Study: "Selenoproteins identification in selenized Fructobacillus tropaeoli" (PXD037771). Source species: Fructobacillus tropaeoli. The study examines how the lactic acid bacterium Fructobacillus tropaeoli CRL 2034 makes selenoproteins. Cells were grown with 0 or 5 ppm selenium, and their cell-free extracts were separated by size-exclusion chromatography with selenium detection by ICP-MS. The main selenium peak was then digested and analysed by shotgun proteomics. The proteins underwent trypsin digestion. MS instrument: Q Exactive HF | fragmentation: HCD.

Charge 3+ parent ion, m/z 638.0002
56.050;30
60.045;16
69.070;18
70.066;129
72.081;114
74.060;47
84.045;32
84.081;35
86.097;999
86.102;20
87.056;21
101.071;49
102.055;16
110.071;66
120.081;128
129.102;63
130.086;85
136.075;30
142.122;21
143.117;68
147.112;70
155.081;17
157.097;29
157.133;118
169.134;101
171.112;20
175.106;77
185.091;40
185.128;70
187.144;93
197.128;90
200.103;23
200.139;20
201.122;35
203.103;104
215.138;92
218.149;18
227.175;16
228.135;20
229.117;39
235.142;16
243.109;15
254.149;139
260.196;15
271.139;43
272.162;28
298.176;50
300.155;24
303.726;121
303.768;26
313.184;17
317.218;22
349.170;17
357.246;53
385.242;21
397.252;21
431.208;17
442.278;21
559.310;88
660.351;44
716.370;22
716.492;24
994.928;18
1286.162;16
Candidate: LTGIPVSQM(+15.99)GASDIEHLK (confidence 0.90)
Mods: oxidation on M9
Formula: C82H138N22O28S
Precursor error: +0.8 ppm
Bonds covered: 6 of 17
Protein match: ATP-binding subunit ClpA (ClpA) (FTRO_0080070, A0A3F3H4L1)
Position in protein: 401-418
Order not fixed by the main ion series: L1-T2, P5-E15
Annotation: immonium L/I = 86.097, b3-H2O = 254.149, immonium P = 70.066, immonium V = 72.081, a2 = 187.144, b2 = 215.138, b2-H2O = 197.128, y1-NH3 = 130.086, y1 = 147.112, internal-GI-CO = 143.117, immonium H = 110.071, y1-H2O = 129.102, a4 = 357.246, immonium Q = 101.071, y1++ = 74.060, internal-DI = 229.117, immonium K-NH3 = 84.081, internal-DI-CO = 201.122, immonium E-H2O = 84.045, b3 = 272.162, y3 = 397.252, b4 = 385.242, internal-GI = 171.112, immonium S = 60.045, immonium E = 102.055, y2 = 260.196